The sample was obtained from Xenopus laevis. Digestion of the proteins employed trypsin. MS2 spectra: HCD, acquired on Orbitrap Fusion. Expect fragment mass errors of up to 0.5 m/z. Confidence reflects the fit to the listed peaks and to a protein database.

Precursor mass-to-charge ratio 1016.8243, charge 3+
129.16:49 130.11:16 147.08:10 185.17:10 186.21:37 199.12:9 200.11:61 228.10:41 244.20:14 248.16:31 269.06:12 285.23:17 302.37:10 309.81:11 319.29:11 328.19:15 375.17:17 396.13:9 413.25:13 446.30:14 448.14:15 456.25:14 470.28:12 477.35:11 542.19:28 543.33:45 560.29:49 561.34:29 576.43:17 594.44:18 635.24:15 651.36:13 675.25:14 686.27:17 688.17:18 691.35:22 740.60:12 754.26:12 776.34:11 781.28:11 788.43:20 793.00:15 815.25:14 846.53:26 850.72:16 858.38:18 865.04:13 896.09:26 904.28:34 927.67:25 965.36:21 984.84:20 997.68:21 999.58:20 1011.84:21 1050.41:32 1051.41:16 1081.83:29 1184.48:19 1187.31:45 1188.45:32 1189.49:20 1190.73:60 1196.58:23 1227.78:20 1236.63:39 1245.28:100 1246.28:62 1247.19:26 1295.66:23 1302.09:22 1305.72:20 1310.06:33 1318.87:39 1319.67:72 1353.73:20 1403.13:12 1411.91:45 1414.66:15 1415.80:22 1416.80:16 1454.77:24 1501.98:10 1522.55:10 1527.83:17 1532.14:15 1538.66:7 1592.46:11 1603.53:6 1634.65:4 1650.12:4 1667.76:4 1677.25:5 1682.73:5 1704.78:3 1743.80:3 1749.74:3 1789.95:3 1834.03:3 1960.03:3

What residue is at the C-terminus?
K, that is, lysine.

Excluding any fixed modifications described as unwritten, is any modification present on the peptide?
No, none to report.

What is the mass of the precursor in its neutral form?
Neutral mass = 3 × (m/z − 1.00728) = 3047.451 Da.

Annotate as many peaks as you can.
147.08 (y1 +K), 248.16 (y2 +T), 319.29 (y3 +A), 448.14 (y4 +E), 561.34 (y5 +I), 1050.41 (y9), 1187.31 (y10 +H), 594.44 (y10^2+), 1414.66 (y12 +NI), 1527.83 (y13 +L), 1081.83 (y18^2+), 1196.58 (y20^2+ +TE), 1245.28 (y21^2+ +P), 1318.87 (y22^2+ +F), 228.10 (b2 +NI), 285.23 (b3 +G), 413.25 (b4 +K), 560.29 (b5 +F), 1634.65 (b14), 129.16 (y1-H2O), 776.34 (y7-NH3), 396.13 (b4-NH3), 542.19 (b5-H2O), 200.11 (a2), 543.33 (b5-NH3 or y5-H2O), 1051.41 (y9 13C), 1188.45 (y10 13C)

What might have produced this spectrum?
{"NIGKFPTETQEEFLNIHQECEIEATK": "99%"}